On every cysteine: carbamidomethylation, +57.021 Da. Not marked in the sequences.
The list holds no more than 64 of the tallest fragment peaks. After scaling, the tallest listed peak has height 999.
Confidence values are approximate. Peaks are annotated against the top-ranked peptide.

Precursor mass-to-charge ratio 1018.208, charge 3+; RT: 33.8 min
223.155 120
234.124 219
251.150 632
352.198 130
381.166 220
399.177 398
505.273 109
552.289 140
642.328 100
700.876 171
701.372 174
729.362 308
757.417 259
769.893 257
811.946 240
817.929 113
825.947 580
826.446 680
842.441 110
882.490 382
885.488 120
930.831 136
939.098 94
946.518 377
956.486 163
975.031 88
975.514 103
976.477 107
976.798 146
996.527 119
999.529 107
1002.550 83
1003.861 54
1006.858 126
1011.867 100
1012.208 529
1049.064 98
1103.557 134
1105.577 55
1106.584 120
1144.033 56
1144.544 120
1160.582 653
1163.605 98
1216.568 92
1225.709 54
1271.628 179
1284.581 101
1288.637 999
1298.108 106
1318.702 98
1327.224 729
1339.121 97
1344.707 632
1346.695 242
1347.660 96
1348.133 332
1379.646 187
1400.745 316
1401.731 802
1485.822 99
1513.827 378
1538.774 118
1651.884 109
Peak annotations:
* 505.27 = y4
* 642.33 = y5 +H
* 729.36 = y6 +S
* 842.44 = y7 +I
* 956.49 = y8 +N
* 1103.56 = y9 +F
* 552.29 = y9²⁺
* 1160.58 = y10 +G
* 1288.64 = y11 +Q
* 1401.73 = y12 +I
* 701.37 = y12²⁺
* 1538.77 = y13 +H
* 769.89 = y13²⁺
* 1651.88 = y14 +L
* 826.45 = y14²⁺
* 1327.22 = y23²⁺
* 930.83 = y24³⁺ +H
* 399.18 = b3 +NFH
* 1400.75 = b12
* 700.88 = b12²⁺
* 1513.83 = b13 +L
* 757.42 = b13²⁺
* 825.95 = b14²⁺ +H
* 882.49 = b15²⁺ +I
* 946.52 = b16²⁺ +Q
* 975.03 = b17²⁺ +G
* 1105.58 = b19²⁺ +FN
* 1271.63 = y11-NH3
* 817.93 = y14-NH3²⁺
* 1318.70 = y23-NH3²⁺
* 381.17 = b3-H2O
* 234.12 = a2
* 1011.87 = parent-H2O³⁺
* 1012.21 = parent-NH3³⁺
* 223.16 = int(LH-CO)
* 251.15 = int(LH)
Proposed peptide: NFHPNVRPVPLELHIQGFNISHTQTR as its M+1 isotope
Assignment confidence: 90%
PTMs: none
Molecular formula: C137H211N43O37
Theoretical neutral mass: 3050.5951 Da
Backbone bonds with an ion: 13 of 25
Protein match: U5 small nuclear ribonucleoprotein 200 kDa helicase (SNRNP200, O75643)
Location: 1513-1538
Organism: Homo sapiens
Precursor neutral mass: 3051.602 Da (M+1 peak)

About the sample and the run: Sample: Homo sapiens. Experimental condition: run type: fraction series; strain: Hep3B; material: cells; health: hepatocellular carcinoma; method: Q Exactive, data-dependent LC-MS/MS; fraction: fraction 18. Peptide fragmentation: HCD.